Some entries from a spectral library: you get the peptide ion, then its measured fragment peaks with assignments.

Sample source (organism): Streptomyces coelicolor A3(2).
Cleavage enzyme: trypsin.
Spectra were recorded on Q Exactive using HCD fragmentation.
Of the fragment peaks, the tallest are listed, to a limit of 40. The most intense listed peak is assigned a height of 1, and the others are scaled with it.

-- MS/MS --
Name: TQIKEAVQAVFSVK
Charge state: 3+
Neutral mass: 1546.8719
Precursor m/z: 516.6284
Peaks
101.07|0.25 = Q immonium
102.05|0.11 = E immonium
119.08|0.60
120.08|0.70 = F immonium
126.05|0.22
129.10|1.00 = y1-18
130.09|0.35 = y1-17
143.12|0.22 = AV-28 internal
147.11|0.46 = y1
154.05|0.09
155.08|0.11
159.11|0.10
171.07|0.09
171.11|0.16 = AV internal
183.15|0.08
189.09|0.20
195.07|0.19
201.12|0.11
212.10|0.10 = b2-18
217.10|0.09 = FS-18 internal
228.13|0.09 = VQ internal
230.11|0.57 = b2
235.11|0.11 = FS internal
240.13|0.12
242.18|0.11 = IK internal
246.18|0.18 = y2
299.17|0.16 = AVQ internal
316.16|0.16
329.18|0.10 = KEA internal
333.21|0.29 = y3
343.20|0.11 = b3
387.20|0.09
480.28|0.39 = y4
579.35|0.18 = y5
582.32|0.08 = b5-18
650.38|0.22 = y6
671.36|0.13 = b6
761.42|0.18 = y7-17
778.44|0.13 = y7
805.46|0.10
Certainty: confident

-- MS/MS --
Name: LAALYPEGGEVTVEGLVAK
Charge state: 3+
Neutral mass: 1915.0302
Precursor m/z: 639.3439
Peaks
102.05|0.29 = E immonium
110.07|0.88
129.10|0.82 = y1-18
136.07|0.80 = Y immonium
147.11|0.30 = y1
157.13|0.48 = a2
173.13|0.95
175.12|0.40
183.11|0.38
183.15|0.47
185.13|1.00 = b2
187.07|0.31
199.11|0.37
201.12|0.96 = y2-17
211.14|0.66
218.15|0.55 = y2
227.10|0.45
256.16|0.96 = b3
266.12|0.33
284.12|0.26 = PEG internal
317.22|0.32 = y3
348.19|0.29 = ALY internal
419.23|0.25 = AALY internal
470.19|0.53 = PEGGE internal
487.32|0.47 = y5
502.27|0.31
589.34|0.25
616.36|0.66 = y6
630.33|0.35
632.35|0.25
688.41|0.27
701.36|0.72
715.43|0.43 = y7
793.95|0.46
800.43|0.62
816.48|0.59 = y8
899.50|0.60
998.56|0.67
1126.62|0.58
1263.68|0.25
Certainty: fairly confident

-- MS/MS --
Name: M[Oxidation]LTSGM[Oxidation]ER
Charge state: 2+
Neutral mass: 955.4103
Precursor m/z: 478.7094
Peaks
102.06|0.08 = E immonium
110.07|0.38
112.09|0.08 = R-17 immonium
115.05|0.06
115.09|0.08
116.07|0.07
124.11|0.20
129.10|0.36
130.03|0.12
130.09|0.10
141.10|0.14
147.11|0.09
148.04|0.07
152.11|0.06
158.09|0.11 = y1-17
169.13|0.93
175.12|0.37 = y1
197.13|0.45 = b2-64
233.13|1.00 = a2
261.12|0.34 = b2
287.13|0.06 = y2-17
298.18|0.07 = b3-64
304.16|0.12 = y2
327.20|0.07
410.18|0.06
444.22|0.17 = y4-64
446.71|0.06 = precursor-64^2
508.21|0.15 = y4
531.25|0.49 = y5-64
588.27|0.10
595.24|0.26 = y5
614.29|0.12
615.27|0.08
632.29|0.90 = y6-64
678.29|0.08 = y6-18
696.29|0.52 = y6
745.38|0.14 = y7-64
755.36|0.30
809.37|0.06 = y7
819.36|0.19
Certainty: confident